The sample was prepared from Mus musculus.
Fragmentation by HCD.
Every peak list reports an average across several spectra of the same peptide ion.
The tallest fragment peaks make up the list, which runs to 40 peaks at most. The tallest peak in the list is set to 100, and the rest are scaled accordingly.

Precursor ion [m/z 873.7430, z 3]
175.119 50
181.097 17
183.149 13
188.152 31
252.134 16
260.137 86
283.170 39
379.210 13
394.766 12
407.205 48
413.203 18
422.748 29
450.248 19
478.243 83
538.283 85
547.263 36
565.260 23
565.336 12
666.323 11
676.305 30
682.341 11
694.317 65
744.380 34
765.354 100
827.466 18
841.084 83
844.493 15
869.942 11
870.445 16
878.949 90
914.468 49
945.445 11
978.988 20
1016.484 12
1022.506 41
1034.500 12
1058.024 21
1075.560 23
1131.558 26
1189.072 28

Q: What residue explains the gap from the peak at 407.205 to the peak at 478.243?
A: The gap amounts to 71.038; the matching residue is alanine (A) at residue mass 71.037.

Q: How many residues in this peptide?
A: Number of residues: 22.

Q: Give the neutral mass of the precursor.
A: From (m/z − 1.00728) × 3 we get 2618.207 Da.

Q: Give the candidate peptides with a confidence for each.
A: [iTRAQ4plex]-DFASEAPTAPLSDAC[Carbamidomethyl]PLS[Phospho]PHRR
Posterior probability: 0.99
Also possible: none

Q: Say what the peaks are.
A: 765.354 (b(6)), 878.949 (y(16)-H3PO4²⁺), 260.137 (b(1)), 538.283 (y(9)-H3PO4²⁺), 841.084 (prec-H3PO4³⁺), 478.243 (b(3)), 694.317 (b(5)), 175.119 (y(1)), 914.468 (y(17)-H3PO4²⁺), 407.205 (b(2)), 1022.506 (y(19)-H3PO4²⁺), 283.170 (y(4)²⁺), 547.263 (b(4)-H2O), 744.380 (y(13)-H3PO4²⁺), 676.305 (b(5)-H2O), 422.748 (y(7)-H3PO4²⁺), 1075.560 (y(9)-H3PO4), 1058.024 (y(20)-H3PO4²⁺), 978.988 (y(18)-H3PO4²⁺), 450.248 (a(3)), 413.203 (internal-PLSD), 844.493 (y(7)-H3PO4), 379.210 (a(2)), 1034.500 (b(9)), 565.336 (y(4)), 1016.484 (b(9)-H2O), 945.445 (b(8)-H2O), 666.323 (a(5))

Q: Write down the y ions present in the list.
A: y1 and y4.

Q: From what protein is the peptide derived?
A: Myosin phosphatase Rho-interacting protein (Mprip, P97434), residues 347 to 368.